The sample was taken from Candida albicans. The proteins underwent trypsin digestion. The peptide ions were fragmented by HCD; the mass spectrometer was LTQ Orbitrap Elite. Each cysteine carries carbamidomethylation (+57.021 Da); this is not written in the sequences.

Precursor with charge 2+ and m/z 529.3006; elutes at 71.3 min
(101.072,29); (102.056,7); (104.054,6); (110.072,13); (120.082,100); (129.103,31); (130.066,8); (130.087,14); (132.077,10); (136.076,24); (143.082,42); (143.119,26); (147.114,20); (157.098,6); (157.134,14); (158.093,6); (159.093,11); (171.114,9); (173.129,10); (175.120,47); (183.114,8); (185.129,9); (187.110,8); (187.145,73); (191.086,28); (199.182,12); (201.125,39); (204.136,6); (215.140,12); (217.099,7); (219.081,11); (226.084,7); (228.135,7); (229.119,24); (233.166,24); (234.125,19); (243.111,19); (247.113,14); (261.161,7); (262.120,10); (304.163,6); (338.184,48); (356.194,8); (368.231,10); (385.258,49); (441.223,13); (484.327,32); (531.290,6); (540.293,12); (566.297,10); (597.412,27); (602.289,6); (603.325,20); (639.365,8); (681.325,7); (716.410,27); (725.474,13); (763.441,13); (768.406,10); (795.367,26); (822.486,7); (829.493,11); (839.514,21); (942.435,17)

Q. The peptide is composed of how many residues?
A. 9 residues.

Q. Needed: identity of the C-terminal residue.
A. Arginine, symbol R.

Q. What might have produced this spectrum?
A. SMNQLVPLR
Confidence in the match: probable

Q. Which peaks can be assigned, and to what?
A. 175.12 [y1] | 385.26 [y3] | 484.33 [y4] | 597.41 [y5] | 725.47 [y6] | 839.51 [y7] | 219.08 [b2] | 158.09 [y1-NH3] | 368.23 [y3-NH3] | 822.49 [y7-NH3] | 191.09 [a2] | 356.19 [NQL internal] | 101.07 [Q immonium] | 104.05 [M immonium]
Likely interfering peptide: IFNDLDYR/2 at m/z 528.26, with 261.16 [b2] | 338.18 [y2] | 566.30 [y4] | 681.33 [y5] | 795.37 [y6] | 942.44 [y7]